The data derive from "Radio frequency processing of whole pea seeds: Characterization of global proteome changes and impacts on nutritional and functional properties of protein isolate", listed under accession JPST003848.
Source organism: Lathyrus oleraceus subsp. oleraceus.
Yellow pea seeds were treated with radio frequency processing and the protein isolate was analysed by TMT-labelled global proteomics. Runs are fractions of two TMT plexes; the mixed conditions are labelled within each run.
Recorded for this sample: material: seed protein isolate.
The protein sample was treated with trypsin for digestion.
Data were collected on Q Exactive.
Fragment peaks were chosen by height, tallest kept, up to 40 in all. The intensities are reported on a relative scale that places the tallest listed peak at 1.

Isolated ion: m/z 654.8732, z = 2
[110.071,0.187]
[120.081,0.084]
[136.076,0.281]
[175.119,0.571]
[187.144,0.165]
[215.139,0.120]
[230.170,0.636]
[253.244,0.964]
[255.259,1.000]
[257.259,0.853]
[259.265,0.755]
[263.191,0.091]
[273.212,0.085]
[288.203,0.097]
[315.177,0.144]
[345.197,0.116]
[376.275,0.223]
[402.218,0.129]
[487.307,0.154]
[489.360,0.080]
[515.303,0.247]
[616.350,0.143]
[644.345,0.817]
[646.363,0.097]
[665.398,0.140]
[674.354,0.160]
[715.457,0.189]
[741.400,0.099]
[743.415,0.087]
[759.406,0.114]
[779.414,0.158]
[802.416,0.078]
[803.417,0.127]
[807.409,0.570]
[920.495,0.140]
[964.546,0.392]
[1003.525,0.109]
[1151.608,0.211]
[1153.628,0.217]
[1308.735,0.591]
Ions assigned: y1 = 175.119, y2 = 288.203, y5 = 665.398, y8 = 964.546, b1 = 345.197, b2 = 402.218, b3 = 515.303, b4 = 644.345, b5 = 807.409, b6 = 920.495, b7-18 = 1003.525, a3 = 487.307, a4 = 616.350, a5 = 779.414, parent-17(2+) = 646.363, parent = 1308.735, imm Y = 136.076, tag ion = 230.170
Call: (tmt)-DGLEYITLR
Confidence: near certain
Other possibilities: none close
Mods: a TMT 6/10/11-plex tag on the N-terminus
Chemical formula: C56[13C]4H98N13[15N]O18
Calculated monoisotopic mass: 1307.7288 Da
Precursor error: +2.3 ppm
Share of listed intensity explained: 47%
Cleavages seen: 8 of 8
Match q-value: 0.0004
Protein match: 20 kDa chaperonin, chloroplastic (KIW84_013778, A0A9D5GY82)
Location: 237-245
Stretches of unproven order: none